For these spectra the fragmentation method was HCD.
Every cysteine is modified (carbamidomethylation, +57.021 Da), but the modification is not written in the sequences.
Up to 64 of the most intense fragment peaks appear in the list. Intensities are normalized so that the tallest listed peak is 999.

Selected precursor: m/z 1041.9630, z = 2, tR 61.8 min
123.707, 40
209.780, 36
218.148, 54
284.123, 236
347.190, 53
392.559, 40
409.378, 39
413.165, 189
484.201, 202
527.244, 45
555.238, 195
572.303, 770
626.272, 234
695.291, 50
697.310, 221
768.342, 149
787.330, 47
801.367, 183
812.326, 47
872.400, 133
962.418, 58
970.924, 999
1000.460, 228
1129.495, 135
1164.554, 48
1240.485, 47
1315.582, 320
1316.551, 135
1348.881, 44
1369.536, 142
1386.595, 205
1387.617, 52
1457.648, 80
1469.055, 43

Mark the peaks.
218.148 y2, 284.123 internal PGE, 347.190 y3, 413.165 internal PGEE, 484.201 internal PGEEA, 527.244 a6, 555.238 b6, 572.303 y5, 626.272 b7, 697.310 b8, 768.342 b9, 801.367 y8, 872.400 y9, 962.418 y21-NH3++, 970.924 y21++, 1000.460 y11, 1129.495 y12, 1315.582 y14, 1386.595 y15, 1457.648 y16

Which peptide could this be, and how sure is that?
#1 AAPGEEAAAGEEGAAGGDPQEAK: 99%

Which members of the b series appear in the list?
b6, b7, b8 and b9.

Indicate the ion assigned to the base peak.
At m/z 970.924: y21++, corresponding to the last 21 residues (PGEEAAAGEEGAAGGDPQEAK), charge 2+.

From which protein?
Myristoylated alanine-rich C-kinase substrate (MARCKS, P29966), residues 216 to 238.